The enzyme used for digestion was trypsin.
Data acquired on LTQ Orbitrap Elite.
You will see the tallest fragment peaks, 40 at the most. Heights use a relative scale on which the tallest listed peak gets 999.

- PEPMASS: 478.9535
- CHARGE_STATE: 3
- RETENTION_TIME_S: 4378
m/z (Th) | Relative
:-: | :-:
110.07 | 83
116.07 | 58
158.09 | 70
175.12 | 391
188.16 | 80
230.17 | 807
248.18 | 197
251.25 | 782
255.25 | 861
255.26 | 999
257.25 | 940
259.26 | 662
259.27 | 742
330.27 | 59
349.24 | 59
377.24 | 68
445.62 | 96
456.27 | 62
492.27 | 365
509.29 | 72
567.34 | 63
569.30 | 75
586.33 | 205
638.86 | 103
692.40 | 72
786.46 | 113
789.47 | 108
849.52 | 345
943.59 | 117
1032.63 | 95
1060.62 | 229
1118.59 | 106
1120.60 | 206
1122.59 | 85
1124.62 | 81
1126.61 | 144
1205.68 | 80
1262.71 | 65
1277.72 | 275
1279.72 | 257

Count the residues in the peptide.
Length: 8 residues.

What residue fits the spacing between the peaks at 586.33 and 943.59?
Spacing 357.26 -> lysine (K) with a TMT 6/10/11-plex tag, residue mass 357.26.

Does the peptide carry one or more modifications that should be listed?
Yes, list a TMT 6/10/11-plex tag on the N-terminus and a TMT 6/10/11-plex tag on K3.

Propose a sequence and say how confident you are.
[TMT6plex]-FDK[TMT6plex]PNTVR
Estimated probability: 0.99

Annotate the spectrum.
mz,ion
175.12,y1
586.33,y5
943.59,y6
377.24,b1
492.27,b2
849.52,b3
1060.62,b5
158.09,y1-NH3
569.30,y5-NH3
349.24,a1
1032.63,a5
230.17,intact tag

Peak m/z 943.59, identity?
m/z 943.59 is labelled y6, which refers to the last 6 residues (KPNTVR), charge 1+.